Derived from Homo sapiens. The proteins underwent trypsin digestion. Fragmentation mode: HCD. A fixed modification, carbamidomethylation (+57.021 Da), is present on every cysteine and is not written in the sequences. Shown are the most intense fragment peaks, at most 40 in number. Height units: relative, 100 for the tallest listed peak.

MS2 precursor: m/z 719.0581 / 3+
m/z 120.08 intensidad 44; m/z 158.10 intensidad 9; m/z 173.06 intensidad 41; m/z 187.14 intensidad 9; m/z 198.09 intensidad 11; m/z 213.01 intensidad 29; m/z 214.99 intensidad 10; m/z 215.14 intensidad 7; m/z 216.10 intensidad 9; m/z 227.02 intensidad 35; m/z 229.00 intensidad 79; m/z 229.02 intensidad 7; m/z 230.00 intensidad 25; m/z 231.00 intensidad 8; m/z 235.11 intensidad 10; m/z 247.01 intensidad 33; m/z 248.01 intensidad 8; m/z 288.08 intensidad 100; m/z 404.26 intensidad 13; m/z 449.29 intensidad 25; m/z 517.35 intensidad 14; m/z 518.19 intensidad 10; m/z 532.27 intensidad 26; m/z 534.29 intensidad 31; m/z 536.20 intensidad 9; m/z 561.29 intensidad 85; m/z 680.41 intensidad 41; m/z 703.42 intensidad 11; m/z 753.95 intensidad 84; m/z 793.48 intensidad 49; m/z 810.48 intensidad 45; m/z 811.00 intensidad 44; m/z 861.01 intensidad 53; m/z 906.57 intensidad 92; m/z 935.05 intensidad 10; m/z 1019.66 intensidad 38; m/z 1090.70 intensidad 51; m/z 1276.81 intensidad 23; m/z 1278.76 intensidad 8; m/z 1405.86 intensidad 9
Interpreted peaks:
- 404.26: y3 +TRK
- 517.35: y4 +L
- 680.41: y5 +Y
- 793.48: y6 +L
- 906.57: y7 +L
- 1019.66: y8 +I
- 1090.70: y9 +A
- 1276.81: y11 +SV
- 1405.86: y12 +E
- 703.42: y12 2+
- 753.95: y13 2+ +T
- 810.48: y14 2+ +L
- 861.01: y15 2+ +T
- 173.06: b2 +DG
- 288.08: b3 +D
- 536.20: b5 +FT
- 518.19: b5-H2O
- 187.14: int. TL-CO
- 215.14: int. TL
- 120.08: imm. F
What it could be:
  DGDFTLTESVAILLYLTRK: 99%
Modifications: none
Elemental formula: C98H159N23O31
Theoretical neutral mass: 2154.1572 Da
Mass error: -2.2 ppm
Intensity explained: 60%
Bond coverage: 14 of 18
Species: Homo sapiens
Observed mass: 2154.152 Da